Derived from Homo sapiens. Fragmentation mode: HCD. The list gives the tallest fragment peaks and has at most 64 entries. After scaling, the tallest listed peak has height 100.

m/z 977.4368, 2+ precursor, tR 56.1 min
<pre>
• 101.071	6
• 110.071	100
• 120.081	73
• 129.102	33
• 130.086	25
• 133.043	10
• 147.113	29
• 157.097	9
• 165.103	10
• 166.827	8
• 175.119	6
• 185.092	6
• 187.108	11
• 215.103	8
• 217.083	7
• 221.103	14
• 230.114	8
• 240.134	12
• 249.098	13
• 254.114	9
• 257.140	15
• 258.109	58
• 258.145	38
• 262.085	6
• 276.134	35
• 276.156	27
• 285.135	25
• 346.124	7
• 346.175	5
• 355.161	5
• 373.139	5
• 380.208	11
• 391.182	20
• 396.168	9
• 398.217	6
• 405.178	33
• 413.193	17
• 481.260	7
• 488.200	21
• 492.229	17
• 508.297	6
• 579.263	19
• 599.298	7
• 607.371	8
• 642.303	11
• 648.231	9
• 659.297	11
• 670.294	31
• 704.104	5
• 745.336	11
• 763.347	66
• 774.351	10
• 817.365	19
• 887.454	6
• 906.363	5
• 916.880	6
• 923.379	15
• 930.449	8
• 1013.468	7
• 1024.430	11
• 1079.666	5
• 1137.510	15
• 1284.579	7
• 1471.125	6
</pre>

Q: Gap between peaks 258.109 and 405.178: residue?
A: The match is phenylalanine (F): gap 147.069, residue mass 147.068.

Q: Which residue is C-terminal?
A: Lysine, symbol K.

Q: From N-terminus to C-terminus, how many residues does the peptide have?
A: Its length is 16 residues.

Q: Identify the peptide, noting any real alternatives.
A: (carb)-DVFQHFLTC(cam)PSSTDEK, probability 99%

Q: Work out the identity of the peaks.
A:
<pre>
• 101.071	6 [Q immonium]
• 110.071	100 [H immonium]
• 120.081	73 [F immonium]
• 129.102	33 [y1-H2O]
• 130.086	25 [y1-NH3]
• 133.043	10 [C(cam) immonium]
• 147.113	29 [y1]
• 157.097	9 [int PS-CO]
• 165.103	10 [?]
• 166.827	8 [?]
• 175.119	6 [?]
• 185.092	6 [int PS]
• 187.108	11 [?]
• 215.103	8 [?]
• 217.083	7 [int TD]
• 221.103	14 [?]
• 230.114	8 [a2]
• 240.134	12 [?]
• 249.098	13 [?]
• 254.114	9 [?]
• 257.140	15 [int HF-CO]
• 258.109	58 [b2]
• 258.145	38 [y2-H2O]
• 262.085	6 [int TC(cam)]
• 276.134	35 [int FQ]
• 276.156	27 [y2]
• 285.135	25 [int HF]
• 346.124	7 [int TDE]
• 346.175	5 [?]
• 355.161	5 [?]
• 373.139	5 [?]
• 380.208	11 [?]
• 391.182	20 [y3]
• 396.168	9 [?]
• 398.217	6 [int HFL]
• 405.178	33 [b3]
• 413.193	17 [int FQH]
• 481.260	7 [?]
• 488.200	21 [int PSSTD]
• 492.229	17 [y4]
• 508.297	6 [?]
• 579.263	19 [y5]
• 599.298	7 [?]
• 607.371	8 [?]
• 642.303	11 [a5]
• 648.231	9 [?]
• 659.297	11 [?]
• 670.294	31 [b5]
• 704.104	5 [?]
• 745.336	11 [y7-H2O]
• 763.347	66 [y7]
• 774.351	10 [?]
• 817.365	19 [b6]
• 887.454	6 [?]
• 906.363	5 [?]
• 916.880	6 [?]
• 923.379	15 [y8]
• 930.449	8 [b7]
• 1013.468	7 [?]
• 1024.430	11 [y9]
• 1079.666	5 [?]
• 1137.510	15 [y10]
• 1284.579	7 [y11]
• 1471.125	6 [?]
</pre>

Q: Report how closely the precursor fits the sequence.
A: From the calculated m/z, 977.4360, an error of +0.8 ppm follows.

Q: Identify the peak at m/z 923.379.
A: The peak at m/z 923.379 is the ion y8, which here means the last 8 residues (CPSSTDEK), charge 1+.

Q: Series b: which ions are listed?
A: b2, b3, b5, b6 and b7.

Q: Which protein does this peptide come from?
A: Sorting nexin-18 (SNX18, Q96RF0), residues 373 to 388.